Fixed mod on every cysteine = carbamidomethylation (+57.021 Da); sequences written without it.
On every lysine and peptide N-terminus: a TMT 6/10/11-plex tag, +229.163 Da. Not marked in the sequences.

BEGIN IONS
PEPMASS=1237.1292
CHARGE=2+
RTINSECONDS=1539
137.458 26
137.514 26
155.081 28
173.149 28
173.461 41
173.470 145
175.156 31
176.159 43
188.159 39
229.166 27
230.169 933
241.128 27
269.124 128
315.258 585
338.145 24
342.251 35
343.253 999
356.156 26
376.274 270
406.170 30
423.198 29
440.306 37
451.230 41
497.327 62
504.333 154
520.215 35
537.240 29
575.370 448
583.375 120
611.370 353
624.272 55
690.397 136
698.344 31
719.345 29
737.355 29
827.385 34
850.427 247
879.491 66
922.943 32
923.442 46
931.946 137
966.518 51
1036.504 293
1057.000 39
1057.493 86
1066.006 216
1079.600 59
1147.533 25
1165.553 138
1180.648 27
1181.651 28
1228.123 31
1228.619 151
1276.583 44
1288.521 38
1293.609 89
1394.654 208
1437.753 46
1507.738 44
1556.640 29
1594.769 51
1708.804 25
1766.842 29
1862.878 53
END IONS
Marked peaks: 376.27 = y1 | 504.33 = y2 | 575.37 = y3 | 690.40 = y4 | 850.43 = y5 | 1036.50 = y6 | 1165.55 = y7 | 1293.61 = y8 | 1394.65 = y9 | 1507.74 = y10 | 1594.77 = y11 | 1708.80 = y12 | 1862.88 = y14 | 931.95 = y14++ | 1066.01 = y17++ | 343.25 = b1 | 440.31 = b2 | 497.33 = b3 | 611.37 = b4 | 879.49 = b7 | 966.52 = b8 | 1079.60 = b9 | 1180.65 = b10 | 1437.75 = b12 | 1147.53 = y7-H2O | 1276.58 = y8-NH3 | 922.94 = y14-H2O++ | 1057.00 = y17-H2O++ | 1057.49 = y17-NH3++ | 1766.84 = b14-NH3 | 315.26 = a1 | 583.38 = a4 | 1228.12 = prec-H2O++ | 1228.62 = prec-NH3++ | 155.08 = internal PG | 269.12 = internal PGN | 356.16 = internal PGNS | 423.20 = internal PGNPG | 537.24 = internal PGNPGN | 230.17 = tag ion | 923.44 = y14-H2O++ iso1 | 1181.65 = b10 iso1
Peptide: IPGNPGNSITQEWCDAQK (confident)
Error: -1.4 ppm | Explained intensity: 89% | Bond coverage: 16 of 17 | Source protein: Glucanase (CTHT_0031000, G0S477) | Order not fixed by the main ion series: P5-G6

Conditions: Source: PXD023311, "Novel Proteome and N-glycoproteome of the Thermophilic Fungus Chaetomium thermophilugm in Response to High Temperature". organism=Thermochaetoides thermophila. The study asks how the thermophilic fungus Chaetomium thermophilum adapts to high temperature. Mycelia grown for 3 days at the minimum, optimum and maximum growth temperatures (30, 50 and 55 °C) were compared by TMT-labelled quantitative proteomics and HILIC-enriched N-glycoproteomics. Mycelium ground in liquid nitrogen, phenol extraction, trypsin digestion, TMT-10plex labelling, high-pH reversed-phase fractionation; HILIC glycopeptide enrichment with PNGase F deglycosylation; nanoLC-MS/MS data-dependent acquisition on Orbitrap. The sample: strain: CGMCC 3.17990; material: mycelium; medium: CCM medium; time: 3 days growth; temperature: 30, 50 and 55 °C mixed in one TMT set; fraction: 2. The sample was digested using trypsin. Acquisition details: instrument Q Exactive Plus, fragmentation HCD.